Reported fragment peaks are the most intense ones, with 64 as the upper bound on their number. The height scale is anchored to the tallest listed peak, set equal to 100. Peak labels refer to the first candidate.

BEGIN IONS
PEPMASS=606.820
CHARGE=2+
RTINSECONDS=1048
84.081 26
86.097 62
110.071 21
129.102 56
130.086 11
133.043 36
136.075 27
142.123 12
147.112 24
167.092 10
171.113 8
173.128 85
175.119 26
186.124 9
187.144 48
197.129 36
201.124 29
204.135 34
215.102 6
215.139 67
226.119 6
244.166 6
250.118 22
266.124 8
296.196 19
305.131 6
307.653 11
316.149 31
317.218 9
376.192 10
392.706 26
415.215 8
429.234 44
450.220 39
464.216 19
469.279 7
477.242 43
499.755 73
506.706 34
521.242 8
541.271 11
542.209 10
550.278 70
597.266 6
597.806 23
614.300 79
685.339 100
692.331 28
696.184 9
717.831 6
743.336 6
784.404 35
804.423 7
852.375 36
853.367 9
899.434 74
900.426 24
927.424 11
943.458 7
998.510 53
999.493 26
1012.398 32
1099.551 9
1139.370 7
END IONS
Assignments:
m/z 175.119: y1
m/z 376.192: y3
m/z 477.242: y4
m/z 614.300: y5
m/z 307.653: y5++
m/z 685.339: y6
m/z 784.404: y7
m/z 392.706: y7++
m/z 899.434: y8
m/z 450.220: y8++
m/z 998.510: y9
m/z 499.755: y9++
m/z 1099.551: y10
m/z 550.278: y10++
m/z 215.139: b2
m/z 429.234: b4
m/z 541.271: y10-H2O++
m/z 197.129: b2-H2O
m/z 296.196: b3-H2O
m/z 187.144: a2
m/z 171.113: internal VA
m/z 173.128: internal TV-CO
m/z 201.124: internal TV
m/z 215.102: internal VD
m/z 316.149: internal TVD
m/z 415.215: internal TVDV
m/z 86.097: imm L/I
m/z 110.071: imm H
Peptide matches:
1. ITVDVAHTSNR, confident, 99%
Calculated monoisotopic mass: 1211.6258 Da
Intensity explained: 65%
Cleavages seen: 9 of 10
From protein: Uncharacterized protein (PSYICH_LOCUS4384, A0A9P0CR35)
Protein's organism: Psylliodes chrysocephalus

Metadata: Taxon: Psylliodes chrysocephalus. Sample details: material: whole body, adult females (pool of 4). Protein digestion was performed with trypsin. Instrument: Q Exactive; fragmentation: HCD.